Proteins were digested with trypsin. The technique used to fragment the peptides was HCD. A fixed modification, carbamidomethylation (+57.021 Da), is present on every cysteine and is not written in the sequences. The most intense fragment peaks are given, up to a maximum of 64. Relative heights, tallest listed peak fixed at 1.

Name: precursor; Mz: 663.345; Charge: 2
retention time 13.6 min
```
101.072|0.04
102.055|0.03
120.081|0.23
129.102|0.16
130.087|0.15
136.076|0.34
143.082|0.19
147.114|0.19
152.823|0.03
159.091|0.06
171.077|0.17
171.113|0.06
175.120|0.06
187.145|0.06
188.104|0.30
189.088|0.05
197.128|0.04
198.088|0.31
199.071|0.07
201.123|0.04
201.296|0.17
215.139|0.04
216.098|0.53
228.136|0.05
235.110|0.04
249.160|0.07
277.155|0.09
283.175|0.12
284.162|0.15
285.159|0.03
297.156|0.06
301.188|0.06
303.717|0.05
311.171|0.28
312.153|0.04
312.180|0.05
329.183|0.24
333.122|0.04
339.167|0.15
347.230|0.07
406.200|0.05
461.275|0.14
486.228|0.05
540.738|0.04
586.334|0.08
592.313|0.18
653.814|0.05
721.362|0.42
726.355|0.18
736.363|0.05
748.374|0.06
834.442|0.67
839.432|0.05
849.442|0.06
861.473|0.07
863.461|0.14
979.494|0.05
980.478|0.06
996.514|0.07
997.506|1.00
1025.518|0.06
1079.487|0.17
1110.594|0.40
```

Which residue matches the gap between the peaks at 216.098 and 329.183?
Gap 113.085: leucine or isoleucine (L/I), residue mass 113.084.

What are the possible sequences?
NTLYLQ[Deamidated]MNSLK
ID confidence: 0.99
Next best: nothing close

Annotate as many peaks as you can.
y1-18 129.102; y1-17 130.087; imm(Y) 136.076; y1 147.114; internal TL-28 187.145; a2 188.104; internal TL-18 197.128; b2-18 198.088; b2-17 199.071; internal SL 201.123; internal TL 215.139; b2 216.098; internal LY-28 249.160; internal LY 277.155; a3 301.188; b3-18 311.171; b3-17 312.153; b3 329.183; internal MNS 333.122; y3 347.230; internal YLQ[Deamidated] 406.200; y4 461.275; y5 592.313; y6 721.362; y7 834.442; y8-18 979.494; y8-17 980.478; y8 997.506; y9 1110.594

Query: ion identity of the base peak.
m/z 997.506 corresponds to y8, i.e. the last 8 residues (YLQMNSLK), charge 1+.

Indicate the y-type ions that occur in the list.
y1, y3, y4, y5, y6, y7, y8 and y9.

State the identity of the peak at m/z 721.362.
m/z 721.362 is y6: the last 6 residues (QMNSLK), charge 1+.